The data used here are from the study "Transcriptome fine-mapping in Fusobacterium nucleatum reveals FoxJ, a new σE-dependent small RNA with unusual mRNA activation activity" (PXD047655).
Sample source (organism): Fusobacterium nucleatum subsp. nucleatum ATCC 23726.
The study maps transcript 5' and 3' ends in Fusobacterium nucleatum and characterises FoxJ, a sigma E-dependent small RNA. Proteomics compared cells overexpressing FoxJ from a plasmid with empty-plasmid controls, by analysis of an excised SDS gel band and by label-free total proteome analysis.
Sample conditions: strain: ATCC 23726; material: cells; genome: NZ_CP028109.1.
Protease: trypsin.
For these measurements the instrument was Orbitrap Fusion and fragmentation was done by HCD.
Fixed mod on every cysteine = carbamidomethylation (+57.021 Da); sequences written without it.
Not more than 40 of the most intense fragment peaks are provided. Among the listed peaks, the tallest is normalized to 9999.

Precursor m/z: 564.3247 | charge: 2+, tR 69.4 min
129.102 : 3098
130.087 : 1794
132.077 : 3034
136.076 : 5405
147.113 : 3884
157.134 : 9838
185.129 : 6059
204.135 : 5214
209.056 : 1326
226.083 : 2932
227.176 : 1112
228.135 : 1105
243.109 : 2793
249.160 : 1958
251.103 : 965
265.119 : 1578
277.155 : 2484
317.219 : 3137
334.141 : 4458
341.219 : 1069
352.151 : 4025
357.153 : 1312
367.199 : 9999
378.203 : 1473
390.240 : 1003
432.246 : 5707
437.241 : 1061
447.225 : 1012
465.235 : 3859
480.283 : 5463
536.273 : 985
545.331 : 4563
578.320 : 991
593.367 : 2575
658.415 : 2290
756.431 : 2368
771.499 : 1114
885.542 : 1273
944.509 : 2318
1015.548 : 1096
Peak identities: 147.113 -> y1 +K | 317.219 -> y3 +GI | 432.246 -> y4 +N(deam) | 545.331 -> y5 +L | 658.415 -> y6 +I | 771.499 -> y7 +L | 885.542 -> y8 +N | 243.109 -> b2 +NQ | 357.153 -> b3 +N | 129.102 -> y1-18 | 130.087 -> y1-17 | 226.083 -> b2-17 | 341.219 -> NLI internal
Peptide matches: {"NQNLILN(deam)GIK": "99%"}
Modified residues: deamidation on N7; Elemental formula: C49H86N14O16; Share of listed intensity explained: 30%; Observed mass: 1126.635 Da; Order not shown by the fragments: N1-Q2, G8-I9